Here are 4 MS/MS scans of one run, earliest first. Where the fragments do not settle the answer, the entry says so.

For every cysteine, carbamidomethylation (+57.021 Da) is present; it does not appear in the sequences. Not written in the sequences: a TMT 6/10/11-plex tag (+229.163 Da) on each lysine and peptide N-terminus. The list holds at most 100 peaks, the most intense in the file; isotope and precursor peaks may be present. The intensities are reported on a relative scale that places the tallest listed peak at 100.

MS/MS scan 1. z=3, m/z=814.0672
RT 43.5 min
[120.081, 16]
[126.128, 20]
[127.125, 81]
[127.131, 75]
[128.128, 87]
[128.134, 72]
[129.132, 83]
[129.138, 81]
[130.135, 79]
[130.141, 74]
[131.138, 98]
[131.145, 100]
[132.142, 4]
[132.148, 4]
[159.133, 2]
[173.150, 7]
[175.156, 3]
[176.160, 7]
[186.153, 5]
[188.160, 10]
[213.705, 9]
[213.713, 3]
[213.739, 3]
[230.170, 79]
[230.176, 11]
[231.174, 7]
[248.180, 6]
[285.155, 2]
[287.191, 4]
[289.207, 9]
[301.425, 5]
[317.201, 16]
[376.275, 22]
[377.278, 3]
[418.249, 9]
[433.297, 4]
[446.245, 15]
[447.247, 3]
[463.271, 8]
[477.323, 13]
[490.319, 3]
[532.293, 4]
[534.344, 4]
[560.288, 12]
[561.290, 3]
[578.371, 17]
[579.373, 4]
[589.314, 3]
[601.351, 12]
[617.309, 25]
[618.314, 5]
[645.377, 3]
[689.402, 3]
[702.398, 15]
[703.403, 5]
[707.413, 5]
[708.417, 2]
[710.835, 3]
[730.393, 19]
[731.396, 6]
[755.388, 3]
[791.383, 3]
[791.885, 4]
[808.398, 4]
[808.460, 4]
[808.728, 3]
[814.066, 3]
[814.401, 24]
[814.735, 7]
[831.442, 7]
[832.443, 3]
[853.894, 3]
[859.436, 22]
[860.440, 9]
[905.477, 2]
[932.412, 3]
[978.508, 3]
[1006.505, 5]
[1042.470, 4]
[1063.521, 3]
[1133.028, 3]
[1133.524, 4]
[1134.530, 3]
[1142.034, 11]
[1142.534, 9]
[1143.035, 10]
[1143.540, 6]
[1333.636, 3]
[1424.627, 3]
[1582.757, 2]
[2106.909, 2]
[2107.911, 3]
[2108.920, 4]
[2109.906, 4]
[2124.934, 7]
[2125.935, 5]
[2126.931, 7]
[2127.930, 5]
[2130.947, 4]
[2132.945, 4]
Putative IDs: no peptide assigned

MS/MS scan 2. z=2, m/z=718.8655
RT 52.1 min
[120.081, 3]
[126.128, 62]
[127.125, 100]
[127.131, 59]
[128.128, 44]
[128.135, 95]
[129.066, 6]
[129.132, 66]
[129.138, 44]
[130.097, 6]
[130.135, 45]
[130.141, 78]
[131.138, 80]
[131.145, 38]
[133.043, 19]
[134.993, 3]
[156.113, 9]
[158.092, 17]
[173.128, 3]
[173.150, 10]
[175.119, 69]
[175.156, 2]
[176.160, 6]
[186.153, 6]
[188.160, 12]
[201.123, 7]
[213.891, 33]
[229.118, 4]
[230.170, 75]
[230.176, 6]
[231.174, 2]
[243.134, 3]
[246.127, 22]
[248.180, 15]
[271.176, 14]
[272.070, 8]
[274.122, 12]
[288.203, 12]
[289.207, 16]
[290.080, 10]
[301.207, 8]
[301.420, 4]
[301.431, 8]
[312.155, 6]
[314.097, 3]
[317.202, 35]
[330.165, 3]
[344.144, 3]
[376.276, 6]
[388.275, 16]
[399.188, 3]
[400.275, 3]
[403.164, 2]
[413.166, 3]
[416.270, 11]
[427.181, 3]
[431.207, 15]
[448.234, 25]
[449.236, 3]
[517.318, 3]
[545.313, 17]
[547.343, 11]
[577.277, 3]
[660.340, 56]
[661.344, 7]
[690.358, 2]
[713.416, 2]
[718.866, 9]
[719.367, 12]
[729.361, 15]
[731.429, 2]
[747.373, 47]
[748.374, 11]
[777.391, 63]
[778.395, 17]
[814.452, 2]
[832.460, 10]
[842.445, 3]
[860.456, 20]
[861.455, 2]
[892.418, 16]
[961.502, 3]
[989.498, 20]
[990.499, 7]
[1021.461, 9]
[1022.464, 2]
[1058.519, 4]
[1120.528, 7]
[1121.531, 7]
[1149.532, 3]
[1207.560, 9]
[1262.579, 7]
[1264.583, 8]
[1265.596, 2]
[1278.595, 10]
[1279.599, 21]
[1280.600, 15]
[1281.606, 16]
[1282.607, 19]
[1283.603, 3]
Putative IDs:
1) SVEDSLECLR 99%
Identified fragments:
126.128 reporter ion
127.125 reporter ion
127.131 reporter ion
128.128 reporter ion
128.135 reporter ion
129.132 reporter ion
129.138 reporter ion
130.135 reporter ion
130.141 reporter ion
131.138 reporter ion
131.145 reporter ion
133.043 immonium C(cam)
158.092 y1-NH3
173.128 int. SL-CO
175.119 y1
201.123 int. SL
229.118 int. VE
230.170 whole tag
231.174 whole tag M+1
243.134 int. LE
246.127 int. CL-CO
271.176 y2-NH3
272.070 int. EC-H2O
274.122 int. CL
288.203 y2
289.207 a1
290.080 int. EC
312.155 int. SLE-H2O
317.202 b1
330.165 int. SLE
344.144 int. VED
388.275 a2
403.164 int. LEC
416.270 b2
431.207 y3-NH3
448.234 y3
449.236 y3 M+1
517.318 a3
545.313 b3
577.277 y4
660.340 b4
661.344 b4 M+1
690.358 y5
718.866 precursor^2
719.367 precursor^2 M+1
729.361 b5-H2O
747.373 b5
748.374 b5 M+1
777.391 y6
778.395 y6 M+1
832.460 a6
842.445 b6-H2O
860.456 b6
861.455 b6 M+1
892.418 y7
961.502 a7
989.498 b7
990.499 b7 M+1
1021.461 y8
1022.464 y8 M+1
1120.528 y9
1121.531 a8
1149.532 b8

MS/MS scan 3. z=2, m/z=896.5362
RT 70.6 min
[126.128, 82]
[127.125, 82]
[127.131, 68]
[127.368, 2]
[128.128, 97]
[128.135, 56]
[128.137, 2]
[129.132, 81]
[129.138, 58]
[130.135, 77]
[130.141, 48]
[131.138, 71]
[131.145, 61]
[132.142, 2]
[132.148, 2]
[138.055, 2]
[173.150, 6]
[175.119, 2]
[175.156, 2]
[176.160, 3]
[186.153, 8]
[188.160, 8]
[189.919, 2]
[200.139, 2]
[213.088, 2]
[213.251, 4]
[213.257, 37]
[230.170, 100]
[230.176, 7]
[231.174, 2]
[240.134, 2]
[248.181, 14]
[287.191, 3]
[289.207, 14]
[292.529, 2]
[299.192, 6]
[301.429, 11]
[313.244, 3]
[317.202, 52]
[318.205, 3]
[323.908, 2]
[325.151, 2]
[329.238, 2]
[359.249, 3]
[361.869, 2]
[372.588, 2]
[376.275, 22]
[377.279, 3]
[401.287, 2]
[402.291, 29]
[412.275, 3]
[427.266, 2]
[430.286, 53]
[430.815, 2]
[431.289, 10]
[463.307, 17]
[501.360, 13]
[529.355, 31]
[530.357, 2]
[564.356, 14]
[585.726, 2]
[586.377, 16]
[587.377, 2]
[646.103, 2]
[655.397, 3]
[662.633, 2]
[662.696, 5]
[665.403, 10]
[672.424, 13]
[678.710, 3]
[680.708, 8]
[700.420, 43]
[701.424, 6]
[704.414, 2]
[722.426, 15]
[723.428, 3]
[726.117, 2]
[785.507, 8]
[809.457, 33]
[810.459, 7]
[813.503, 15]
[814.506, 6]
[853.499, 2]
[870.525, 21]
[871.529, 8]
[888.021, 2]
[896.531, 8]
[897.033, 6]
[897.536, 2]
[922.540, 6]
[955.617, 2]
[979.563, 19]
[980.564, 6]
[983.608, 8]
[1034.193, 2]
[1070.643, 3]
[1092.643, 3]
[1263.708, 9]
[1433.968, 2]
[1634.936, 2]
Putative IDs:
1) SLVGNLGISGTTSK 99%
Identified fragments:
126.128 reporter ion
127.125 reporter ion
127.131 reporter ion
128.128 reporter ion
128.135 reporter ion
128.137 reporter ion
129.132 reporter ion
129.138 reporter ion
130.135 reporter ion
130.141 reporter ion
131.138 reporter ion
131.145 reporter ion
132.142 reporter ion M+1
132.148 reporter ion M+1
230.170 whole tag
231.174 whole tag M+1
289.207 a1
317.202 b1
318.205 b1 M+1
359.249 y1-NH3
376.275 y1
377.279 y1 M+1
402.291 a2
412.275 b2-H2O
430.286 b2
431.289 b2 M+1
463.307 y2
501.360 a3
529.355 b3
530.357 b3 M+1
564.356 y3
586.377 b4
587.377 b4 M+1
665.403 y4
672.424 a5
700.420 b5
701.424 b5 M+1
704.414 y5-H2O
722.426 y5
723.428 y5 M+1
785.507 a6
809.457 y6
810.459 y6 M+1
813.503 b6
814.506 b6 M+1
853.499 b7-NH3
870.525 b7
871.529 b7 M+1
888.021 precursor-NH3^2
896.531 precursor^2
897.033 precursor^2 M+1
897.536 precursor^2 M+2
922.540 y7
955.617 a8
979.563 y8
980.564 y8 M+1
983.608 b8
1070.643 b9
1092.643 y9
1263.708 y11

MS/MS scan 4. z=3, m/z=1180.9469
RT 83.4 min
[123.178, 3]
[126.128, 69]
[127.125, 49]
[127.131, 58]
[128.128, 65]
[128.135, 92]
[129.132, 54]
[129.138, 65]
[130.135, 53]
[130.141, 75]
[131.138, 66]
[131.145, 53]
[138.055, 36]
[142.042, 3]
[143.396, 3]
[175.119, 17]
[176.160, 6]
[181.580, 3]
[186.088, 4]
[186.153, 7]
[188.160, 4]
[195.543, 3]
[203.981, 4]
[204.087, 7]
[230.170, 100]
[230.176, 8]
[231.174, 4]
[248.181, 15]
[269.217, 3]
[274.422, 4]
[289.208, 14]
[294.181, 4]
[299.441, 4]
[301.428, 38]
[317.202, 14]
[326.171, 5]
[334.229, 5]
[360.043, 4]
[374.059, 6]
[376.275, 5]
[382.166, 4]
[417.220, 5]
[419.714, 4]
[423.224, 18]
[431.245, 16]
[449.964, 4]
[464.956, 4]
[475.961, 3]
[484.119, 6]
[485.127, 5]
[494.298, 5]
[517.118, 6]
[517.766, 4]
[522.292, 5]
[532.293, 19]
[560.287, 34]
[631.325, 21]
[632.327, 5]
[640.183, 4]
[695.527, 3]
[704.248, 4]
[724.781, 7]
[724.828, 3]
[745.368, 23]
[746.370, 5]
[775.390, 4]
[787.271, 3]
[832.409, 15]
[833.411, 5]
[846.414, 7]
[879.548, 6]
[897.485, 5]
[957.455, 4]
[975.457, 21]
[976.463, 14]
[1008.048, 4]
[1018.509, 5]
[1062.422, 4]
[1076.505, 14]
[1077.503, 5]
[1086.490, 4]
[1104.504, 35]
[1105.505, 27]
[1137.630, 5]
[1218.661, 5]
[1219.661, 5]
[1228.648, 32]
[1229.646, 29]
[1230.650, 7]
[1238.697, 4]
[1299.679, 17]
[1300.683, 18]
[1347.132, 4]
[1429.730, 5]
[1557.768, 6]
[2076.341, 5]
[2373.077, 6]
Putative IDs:
1) SNEANTEEPPVEVKEEAPISVGMLNGGQR with an M+1 precursor 99%
Identified fragments:
126.128 reporter ion
127.125 reporter ion
127.131 reporter ion
128.128 reporter ion
128.135 reporter ion
129.132 reporter ion
129.138 reporter ion
130.135 reporter ion
130.141 reporter ion
131.138 reporter ion
131.145 reporter ion
175.119 y1
186.088 int. AN
230.170 whole tag
231.174 whole tag M+1
289.208 a1
294.181 int. PPV
317.202 b1
326.171 int. PVE
417.220 y4
423.224 int. EPPV
431.245 b2
522.292 int. PPVEV
532.293 a3
560.287 b3
631.325 b4
632.327 b4 M+1
745.368 b5
746.370 b5 M+1
775.390 y7
832.409 y8
833.411 y8 M+1
846.414 b6
879.548 int. PPVEVK
957.455 b7-H2O
975.457 b7
976.463 b7 M+1
1018.509 y10
1076.505 a8
1077.503 a8 M+1
1086.490 b8-H2O
1104.504 b8
1105.505 b8 M+1
1218.661 y21^2
1228.648 y12
1229.646 y12 M+1
1230.650 y12 M+2
1299.679 y13
1300.683 y13 M+1
1557.768 y15

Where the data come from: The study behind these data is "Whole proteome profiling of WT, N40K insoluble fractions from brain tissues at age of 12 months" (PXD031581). This one is from Mus musculus. Conditions of this sample: run type: fraction series; material: hippocampus; time: 12 months of age; extract: RIPA-insoluble fraction (8 M urea, 2% SDS); tmt mix: wild type and N40K transgenic; fraction: 29. Protease: trypsin. Mass spectrometer: Q Exactive HF. Fragmentation method: HCD.